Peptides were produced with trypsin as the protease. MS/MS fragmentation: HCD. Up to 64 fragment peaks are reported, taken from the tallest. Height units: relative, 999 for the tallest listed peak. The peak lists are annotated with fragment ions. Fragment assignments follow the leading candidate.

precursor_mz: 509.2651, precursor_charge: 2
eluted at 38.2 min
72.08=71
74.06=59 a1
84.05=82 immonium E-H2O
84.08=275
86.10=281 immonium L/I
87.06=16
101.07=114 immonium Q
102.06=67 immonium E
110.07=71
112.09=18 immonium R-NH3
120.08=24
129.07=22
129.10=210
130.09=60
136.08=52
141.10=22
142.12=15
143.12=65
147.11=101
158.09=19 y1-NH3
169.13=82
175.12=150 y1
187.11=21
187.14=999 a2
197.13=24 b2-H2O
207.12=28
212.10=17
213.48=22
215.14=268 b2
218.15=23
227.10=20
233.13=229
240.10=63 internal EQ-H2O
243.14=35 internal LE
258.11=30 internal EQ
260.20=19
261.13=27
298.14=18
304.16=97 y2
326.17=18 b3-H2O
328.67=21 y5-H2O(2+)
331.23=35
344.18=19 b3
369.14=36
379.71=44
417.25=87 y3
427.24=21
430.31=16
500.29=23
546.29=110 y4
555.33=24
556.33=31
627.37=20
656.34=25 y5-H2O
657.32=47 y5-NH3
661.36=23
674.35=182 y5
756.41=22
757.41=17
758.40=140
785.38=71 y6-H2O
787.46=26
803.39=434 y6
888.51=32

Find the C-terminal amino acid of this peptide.
Arginine, i.e. R.

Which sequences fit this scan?
1) TLEQEIER	high
Likely interfering peptide: KTDEIVALK [z=2] - y1 147.11, y2 260.20, y3 331.23, y4 430.31, y7 787.46, y8 888.51